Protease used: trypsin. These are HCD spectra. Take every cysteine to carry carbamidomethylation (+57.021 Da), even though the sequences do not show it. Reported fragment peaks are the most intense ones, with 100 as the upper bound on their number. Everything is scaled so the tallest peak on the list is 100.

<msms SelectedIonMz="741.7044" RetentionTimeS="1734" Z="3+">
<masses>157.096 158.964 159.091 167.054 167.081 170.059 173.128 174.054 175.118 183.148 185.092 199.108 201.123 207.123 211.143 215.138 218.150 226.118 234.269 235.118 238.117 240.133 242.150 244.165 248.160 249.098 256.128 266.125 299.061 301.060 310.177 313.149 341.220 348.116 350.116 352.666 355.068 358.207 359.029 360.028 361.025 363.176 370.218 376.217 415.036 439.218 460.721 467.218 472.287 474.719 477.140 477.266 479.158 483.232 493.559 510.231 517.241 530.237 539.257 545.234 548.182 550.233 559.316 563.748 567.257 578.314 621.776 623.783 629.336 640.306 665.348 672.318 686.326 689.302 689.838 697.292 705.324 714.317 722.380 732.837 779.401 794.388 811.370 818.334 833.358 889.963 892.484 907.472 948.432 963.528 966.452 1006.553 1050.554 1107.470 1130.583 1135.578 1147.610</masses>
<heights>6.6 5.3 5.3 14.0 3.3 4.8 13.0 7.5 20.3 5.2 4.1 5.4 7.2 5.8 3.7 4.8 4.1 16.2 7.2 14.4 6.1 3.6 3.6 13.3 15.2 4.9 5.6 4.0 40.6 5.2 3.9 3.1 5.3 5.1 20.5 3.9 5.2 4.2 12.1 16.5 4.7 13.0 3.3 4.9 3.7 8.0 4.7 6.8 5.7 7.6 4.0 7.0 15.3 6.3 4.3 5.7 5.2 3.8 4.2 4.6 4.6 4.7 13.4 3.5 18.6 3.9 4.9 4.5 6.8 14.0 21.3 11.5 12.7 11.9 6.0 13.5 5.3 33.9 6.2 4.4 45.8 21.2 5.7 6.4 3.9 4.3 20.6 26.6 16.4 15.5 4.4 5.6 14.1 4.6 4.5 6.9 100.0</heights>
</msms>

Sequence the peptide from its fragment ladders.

For the precursor at m/z 741.7044 in charge state 3+, the neutral mass is 2222.091 Da.

y series, reading in from the C-terminus, initial value water plus a proton (19.018):
y1 175.118: +156.100 = R
y ion 472.287: +297.169 = a gap (residues unknown)
y ion 559.316: +87.029 = S
y ion 722.380: +163.064 = Y
y ion 779.401: +57.021 = G
y ion 892.484: +113.083 = L/I
y ion 963.528: +71.044 = A
y ion 1050.554: +87.026 = S
y ion 1147.610: +97.056 = P
Mass difference, last y ion to MH+: 1075.49 = a gap (residues unknown)

Take a proton (1.007) as the start and read the b series from the N-terminus:
b ion 510.231: +509.224 = a gap (residues unknown)
b ion 567.257: +57.026 = G
b ion 714.317: +147.060 = F
b ion 811.370: +97.053 = P
b ion 948.432: +137.062 = H

The complement of y 1147.610 lies 128.06 from b 948.432: Q

What the steps support is <509.224>GFPHQPSALGYS<297.169>R; they leave the rest open. Each L may be isoleucine.

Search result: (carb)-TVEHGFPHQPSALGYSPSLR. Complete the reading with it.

- (carb)-TVEH: calculated 509.223, observed 509.224
- PSL: calculated 297.169, observed 297.169
Total: 2222.087 Da calculated, 2222.091 Da from the precursor.

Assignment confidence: firm
Assigned peaks: y11+ at 1147.610, y7+ at 779.401, b6+ at 714.317, y8+ at 892.484, y1+ at 175.118, b5+ at 567.257, b8+ at 948.432, b2-H2O+ at 226.118, y9+ at 963.528, y10+ at 1050.554, y5+ at 559.316, internal PHQ at 363.176, a6+ at 686.326, b8++ at 474.719, y12-H2O++ at 629.336, y6+ at 722.380, internal PSA-H2O at 238.117, y4+ at 472.287, b7+ at 811.370, b4+ at 510.231, internal PSA at 256.128, b11-H2O++ at 621.776, y11-NH3+ at 1130.583, a5+ at 539.257, y3-NH3+ at 358.207, b9-NH3++ at 530.237, internal ALG at 242.150, internal QPS at 313.149